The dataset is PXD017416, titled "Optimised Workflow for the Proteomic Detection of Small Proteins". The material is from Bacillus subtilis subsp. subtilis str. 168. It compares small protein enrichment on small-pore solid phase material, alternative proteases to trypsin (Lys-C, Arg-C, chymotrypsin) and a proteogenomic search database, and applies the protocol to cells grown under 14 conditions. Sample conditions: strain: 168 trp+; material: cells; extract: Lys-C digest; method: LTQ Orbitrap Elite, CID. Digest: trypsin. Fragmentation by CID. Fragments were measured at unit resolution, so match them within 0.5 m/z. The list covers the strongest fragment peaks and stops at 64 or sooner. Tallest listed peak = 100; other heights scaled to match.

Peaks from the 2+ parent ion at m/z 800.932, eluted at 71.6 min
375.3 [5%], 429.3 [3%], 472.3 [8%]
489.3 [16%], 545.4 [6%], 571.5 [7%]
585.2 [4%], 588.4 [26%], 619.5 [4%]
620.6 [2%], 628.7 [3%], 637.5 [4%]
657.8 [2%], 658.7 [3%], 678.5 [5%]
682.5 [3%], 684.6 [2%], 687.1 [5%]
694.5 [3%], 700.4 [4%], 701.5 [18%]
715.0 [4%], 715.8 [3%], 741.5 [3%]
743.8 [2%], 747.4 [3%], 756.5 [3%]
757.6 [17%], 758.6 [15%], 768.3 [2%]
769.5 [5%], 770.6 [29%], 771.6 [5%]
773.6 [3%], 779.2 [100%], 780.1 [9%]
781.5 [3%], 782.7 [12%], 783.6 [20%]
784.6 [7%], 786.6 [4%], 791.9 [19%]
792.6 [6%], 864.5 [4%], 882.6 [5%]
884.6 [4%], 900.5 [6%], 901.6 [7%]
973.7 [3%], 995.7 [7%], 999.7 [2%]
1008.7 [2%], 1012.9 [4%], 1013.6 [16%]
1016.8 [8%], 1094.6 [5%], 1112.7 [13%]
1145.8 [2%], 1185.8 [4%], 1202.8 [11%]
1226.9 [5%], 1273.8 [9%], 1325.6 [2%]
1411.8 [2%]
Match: EVVAGEDSLIVNGK(+43.01)K
Chance of being right: 0.85
Calculated mass: 1599.8468 Da
Bonds covered: 10 of 14
Species: Bacillus subtilis
Residues the ladder does not order: E1-V2, S8-L9, G13-K15
Fragment ions: 375.3 is y3 | 472.3 is y4-17 | 489.3 is y4 | 571.5 is y5-17 | 585.2 is b6 | 588.4 is y5 | 637.5 is y12^2 | 682.5 is b7-18 | 687.1 is y13^2 | 700.4 is b7 | 701.5 is y6 | 769.5 is b8-18 | 791.9 is prec-18^2 | 882.6 is b9-18 | 884.6 is y8-17 | 900.5 is b9 | 901.6 is y8 | 999.7 is y9-17 | 1013.6 is b10 | 1016.8 is y9 | 1094.6 is b11-18 | 1112.7 is b11 | 1145.8 is y10 | 1202.8 is y11 | 1273.8 is y12